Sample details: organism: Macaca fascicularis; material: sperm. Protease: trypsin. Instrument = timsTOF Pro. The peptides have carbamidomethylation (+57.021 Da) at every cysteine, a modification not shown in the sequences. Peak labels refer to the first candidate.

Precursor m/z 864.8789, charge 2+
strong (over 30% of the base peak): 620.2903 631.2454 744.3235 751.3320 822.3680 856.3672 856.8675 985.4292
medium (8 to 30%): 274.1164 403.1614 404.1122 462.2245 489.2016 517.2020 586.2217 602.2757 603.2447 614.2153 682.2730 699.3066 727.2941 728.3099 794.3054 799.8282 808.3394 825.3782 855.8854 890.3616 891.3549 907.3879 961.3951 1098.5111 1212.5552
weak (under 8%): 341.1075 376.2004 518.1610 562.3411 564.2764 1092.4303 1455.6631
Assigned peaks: 462.2245 y4, 620.2903 y6, 751.3320 y7, 822.3680 y8, 985.4292 y9, 1098.5111 y10, 1212.5552 y11, 808.3394 y14(2+), 274.1164 b2, 403.1614 b3, 517.2020 b4, 631.2454 b5, 744.3235 b6, 907.3879 b7, 602.2757 y6-H2O, 799.8282 y14-NH3(2+), 614.2153 b5-NH3, 727.2941 b6-NH3, 890.3616 b7-NH3, 961.3951 b8-NH3, 1092.4303 b9-NH3, 603.2447 a5, 856.3672 precursor-NH3(2+), 518.1610 int CENN, 856.8675 precursor-NH3(2+) iso1
Ranked matches: {"ICENNLYAMGTSAER": "99%"}
Modified residues: only the fixed ones
Elemental formula: C70H113N21O26S2
Error: -10.1 ppm
Explained intensity: 83%
Bonds covered: 10 of 14
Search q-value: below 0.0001
Cleavage: one end was not made by the enzyme
Order not shown by the fragments: G10-T11, S12-R15